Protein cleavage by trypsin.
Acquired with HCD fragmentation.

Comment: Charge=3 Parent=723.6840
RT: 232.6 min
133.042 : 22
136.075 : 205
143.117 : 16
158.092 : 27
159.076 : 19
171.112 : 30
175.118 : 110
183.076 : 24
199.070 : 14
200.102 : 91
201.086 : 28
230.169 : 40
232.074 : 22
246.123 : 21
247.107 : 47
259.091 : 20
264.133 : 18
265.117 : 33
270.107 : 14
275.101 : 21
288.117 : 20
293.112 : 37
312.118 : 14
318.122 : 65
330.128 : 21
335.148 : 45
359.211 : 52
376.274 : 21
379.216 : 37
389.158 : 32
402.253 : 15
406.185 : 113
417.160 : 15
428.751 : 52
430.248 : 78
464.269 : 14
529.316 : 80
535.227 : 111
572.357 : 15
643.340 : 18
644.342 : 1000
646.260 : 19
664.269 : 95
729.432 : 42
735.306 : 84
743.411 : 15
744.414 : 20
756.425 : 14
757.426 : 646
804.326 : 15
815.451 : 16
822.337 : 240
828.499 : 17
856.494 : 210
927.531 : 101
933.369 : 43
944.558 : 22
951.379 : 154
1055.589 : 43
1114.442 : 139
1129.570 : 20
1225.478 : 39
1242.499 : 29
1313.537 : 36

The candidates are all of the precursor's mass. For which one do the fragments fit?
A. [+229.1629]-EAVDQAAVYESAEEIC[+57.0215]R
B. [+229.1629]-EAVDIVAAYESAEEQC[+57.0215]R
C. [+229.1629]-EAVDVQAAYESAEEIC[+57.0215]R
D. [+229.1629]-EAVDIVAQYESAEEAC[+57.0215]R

Answer: D, [+229.1629]-EAVDIVAQYESAEEAC[+57.0215]R. Matches among the b and y ions: 6 for A, 11 for B, 7 for C and 19 for D.

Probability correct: 99%
Explained peaks: y1 +R (175.12), y2 +C[+57.0215] (335.15), y3 +A (406.19), y4 +E (535.23), y5 +E (664.27), y6 +A (735.31), y7 +S (822.34), y8 +E (951.38), y9 +Y (1114.44), y10 +Q (1242.50), y11 +A (1313.54), b1 +[+229.1629]-E (359.21), b2 +A (430.25), b3 +V (529.32), b4 +D (644.34), b5 +I (757.43), b6 +V (856.49), b7 +A (927.53), b8 +Q (1055.59), y1-NH3 (158.09), y2-NH3 (318.12), y3-NH3 (389.16), y5-H2O (646.26), y7-H2O (804.33), y8-H2O (933.37), y10-NH3 (1225.48), a2 (402.25), a5 (729.43), a6 (828.50), int AV-CO (143.12), int SA (159.08), int AV (171.11), int AE-H2O (183.08), int AQ (200.10), int AE (201.09), int AC[+57.0215] (232.07), int EE (259.09), int YE-CO (265.12), int ESA-H2O (270.11), int YE-H2O (275.10), int ESA (288.12), int YE (293.11), int AEE-H2O (312.12), int AEE (330.13), int ESAE (417.16), imm. C(cam) (133.04), imm. Y (136.08), whole tag (230.17)